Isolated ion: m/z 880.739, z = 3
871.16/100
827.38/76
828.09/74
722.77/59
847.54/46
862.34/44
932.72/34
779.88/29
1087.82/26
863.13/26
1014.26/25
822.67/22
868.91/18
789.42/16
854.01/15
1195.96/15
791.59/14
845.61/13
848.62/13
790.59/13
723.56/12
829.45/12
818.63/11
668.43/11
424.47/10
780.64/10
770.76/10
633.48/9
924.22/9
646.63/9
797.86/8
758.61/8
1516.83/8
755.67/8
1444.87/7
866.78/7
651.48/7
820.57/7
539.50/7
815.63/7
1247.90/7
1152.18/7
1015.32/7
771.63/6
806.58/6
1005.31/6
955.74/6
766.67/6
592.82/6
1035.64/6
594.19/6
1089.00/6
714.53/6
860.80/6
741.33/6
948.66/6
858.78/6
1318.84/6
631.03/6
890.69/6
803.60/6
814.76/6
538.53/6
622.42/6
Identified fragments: 622.42: y(5) | 847.54: y(7) | 424.47: y(7)++ | 948.66: y(8) | 1035.64: y(9) | 646.63: y(12)++ | 932.72: y(17)++ | 1014.26: y(18)++ | 1087.82: y(19)++ | 1152.18: y(20)++ | 1195.96: y(21)++ | 803.60: b(14)++ | 1247.90: b(22)++ | 829.45: y(7)-H2O | 848.62: y(7) iso1
First choice: YSSEFYGPFRDAANSTPQFGDRK
Match probability: 99%
Could also be: none in contention
Mods: none
Chemical formula: C118H166N32O38
Monoisotopic mass: 2639.2041 Da
Bond coverage: 11 of 22
Measured neutral mass: 2639.195 Da
Residues the ladder does not order: Y1-S2, G7-D11, A12-N14, P17-Q18, F19-R22

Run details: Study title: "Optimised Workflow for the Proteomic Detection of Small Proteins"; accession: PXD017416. Sample organism: Bacillus subtilis subsp. subtilis str. 168. The proteins underwent trypsin digestion. For these spectra the fragmentation method was CID. Fragment masses are of low resolution, good to about 0.5 m/z.